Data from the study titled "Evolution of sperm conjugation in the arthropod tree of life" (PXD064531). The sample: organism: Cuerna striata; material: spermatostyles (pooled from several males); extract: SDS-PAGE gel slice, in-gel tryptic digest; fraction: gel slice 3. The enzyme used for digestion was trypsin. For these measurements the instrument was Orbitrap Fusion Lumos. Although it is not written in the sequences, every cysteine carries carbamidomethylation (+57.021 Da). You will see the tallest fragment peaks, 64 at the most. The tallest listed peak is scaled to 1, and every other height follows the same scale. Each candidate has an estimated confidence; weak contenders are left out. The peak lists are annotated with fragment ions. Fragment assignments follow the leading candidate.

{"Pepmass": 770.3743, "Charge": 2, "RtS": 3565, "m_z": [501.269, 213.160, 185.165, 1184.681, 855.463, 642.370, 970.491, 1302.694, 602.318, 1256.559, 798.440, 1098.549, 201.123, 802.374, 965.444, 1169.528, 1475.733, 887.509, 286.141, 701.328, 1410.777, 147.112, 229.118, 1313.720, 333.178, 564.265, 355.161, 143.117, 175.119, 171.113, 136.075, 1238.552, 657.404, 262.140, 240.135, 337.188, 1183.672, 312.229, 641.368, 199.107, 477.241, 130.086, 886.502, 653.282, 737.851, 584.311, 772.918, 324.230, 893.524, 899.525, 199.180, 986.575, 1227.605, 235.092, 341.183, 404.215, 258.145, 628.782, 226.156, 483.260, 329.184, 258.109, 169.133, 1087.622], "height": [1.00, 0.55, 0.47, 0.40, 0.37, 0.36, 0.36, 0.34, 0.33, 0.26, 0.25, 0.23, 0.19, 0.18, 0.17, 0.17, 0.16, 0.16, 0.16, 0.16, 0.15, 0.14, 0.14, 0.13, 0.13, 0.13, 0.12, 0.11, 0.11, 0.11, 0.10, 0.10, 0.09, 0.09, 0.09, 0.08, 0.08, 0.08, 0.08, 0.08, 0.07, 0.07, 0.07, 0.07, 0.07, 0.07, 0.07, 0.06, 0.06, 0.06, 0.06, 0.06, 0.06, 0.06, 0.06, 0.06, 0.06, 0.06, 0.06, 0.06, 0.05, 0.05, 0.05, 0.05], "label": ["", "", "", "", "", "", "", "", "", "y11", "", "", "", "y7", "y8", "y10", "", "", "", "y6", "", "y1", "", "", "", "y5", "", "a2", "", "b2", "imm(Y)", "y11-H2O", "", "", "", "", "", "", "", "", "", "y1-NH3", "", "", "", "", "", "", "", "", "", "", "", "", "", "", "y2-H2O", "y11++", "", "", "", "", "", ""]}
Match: GLISGFYTHSNSEK
Posterior probability: 0.99
Mods: none | Molecular formula: C68H102N18O23 | Calculated monoisotopic mass: 1538.7365 Da | Precursor mass error: -1.6 ppm | Intensity explained: 18% | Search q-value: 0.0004 | Protein: Probable 26S proteasome non-ATPase regulatory subunit 3 (g.23087, A0A1B6FCJ6) | Location: 78-91